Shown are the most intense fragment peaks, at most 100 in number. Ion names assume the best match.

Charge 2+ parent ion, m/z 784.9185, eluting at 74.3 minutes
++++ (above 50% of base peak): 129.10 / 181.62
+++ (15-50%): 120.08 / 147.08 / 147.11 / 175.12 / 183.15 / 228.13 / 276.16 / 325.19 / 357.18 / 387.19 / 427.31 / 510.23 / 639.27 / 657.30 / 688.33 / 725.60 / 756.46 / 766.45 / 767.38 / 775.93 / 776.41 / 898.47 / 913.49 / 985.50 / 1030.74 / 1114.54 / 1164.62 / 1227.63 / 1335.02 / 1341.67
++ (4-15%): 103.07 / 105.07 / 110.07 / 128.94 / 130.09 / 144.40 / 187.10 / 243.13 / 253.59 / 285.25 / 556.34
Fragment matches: y1 +K 147.11, y2 +E 276.16, y5 +PWE 688.33, y7 +LP 898.47, y8 +S 985.50, y9 +E 1114.54, y10 +L 1227.63, y11 +N 1341.67, y1-H2O 129.10, y1-NH3 130.09, y3-H2O 387.19, b3-NH3 325.19, b7-H2O 766.45, prec-NH3^2 776.41, PPWE internal 510.23
First choice: KVNLESLPPWEEK
Reliability: confident
Competing matches: none found
Mods: none; Molecular formula: C72H113N17O22; Mass error: -1.4 ppm; Explained intensity: 46%; Backbone bonds with an ion: 8 of 12; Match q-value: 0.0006; Neutral mass: 1567.822 Da; Residues whose order the peaks leave open: K1-V2, L7-P8, P9-E11

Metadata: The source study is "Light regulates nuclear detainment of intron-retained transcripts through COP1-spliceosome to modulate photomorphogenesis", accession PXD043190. The sample was prepared from Arabidopsis thaliana. Protease used: trypsin. Spectra were acquired by HCD fragmentation; the instrument was Orbitrap Fusion.